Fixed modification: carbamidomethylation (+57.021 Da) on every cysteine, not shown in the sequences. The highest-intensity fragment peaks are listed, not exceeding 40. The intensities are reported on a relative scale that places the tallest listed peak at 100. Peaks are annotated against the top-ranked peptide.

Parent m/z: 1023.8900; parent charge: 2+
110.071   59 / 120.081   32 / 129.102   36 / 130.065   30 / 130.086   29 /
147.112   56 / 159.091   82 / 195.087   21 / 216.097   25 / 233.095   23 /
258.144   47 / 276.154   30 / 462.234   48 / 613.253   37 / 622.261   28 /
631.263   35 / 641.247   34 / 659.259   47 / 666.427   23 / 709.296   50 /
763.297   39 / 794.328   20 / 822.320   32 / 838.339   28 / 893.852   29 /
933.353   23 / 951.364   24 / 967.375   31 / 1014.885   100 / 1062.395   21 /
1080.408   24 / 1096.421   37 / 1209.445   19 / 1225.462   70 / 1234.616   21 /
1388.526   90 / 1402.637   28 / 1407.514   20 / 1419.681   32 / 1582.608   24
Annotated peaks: y1 = 147.112, y2 = 276.154, y3 = 462.234, y4 = 622.261, y5 = 709.296, y6 = 838.339, y7 = 967.375, y8 = 1096.421, y9 = 1225.462, y10 = 1388.526, y11²⁺ = 763.297, y12 = 1582.608, y14²⁺ = 893.852, b6 = 659.259, b7 = 822.320, b8 = 951.364, b9 = 1080.408, b10 = 1209.445, y1-H2O = 129.102, y1-NH3 = 130.086, y2-H2O = 258.144, b6-H2O = 641.247, b8-H2O = 933.353, b9-H2O = 1062.395, b12-H2O = 1407.514, a2 = 233.095, a6 = 631.263, a7 = 794.328, prec-H2O²⁺ = 1014.885, internal GH = 195.087, immonium H = 110.071, immonium F = 120.081, immonium W = 159.091
Hits: {"EMGFGHYEEEESCWEK": "99%"}
Modified residues: only the fixed ones; Formula: C88H119N21O32S2; Explained intensity: 87%; Cleavages seen: 13 of 15; Protein match: Peptidyl-prolyl cis-trans isomerase-like 4 (PPIL4, Q8WUA2); Location: 414-429; Precursor neutral mass: 2045.765 Da

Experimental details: Material from Homo sapiens was analysed. Recorded for this sample: strain: HEK293; material: cells; extract: total proteome; method: SILAC labelling; fraction: 06. The proteins underwent trypsin digestion. Precursor fragmentation: HCD.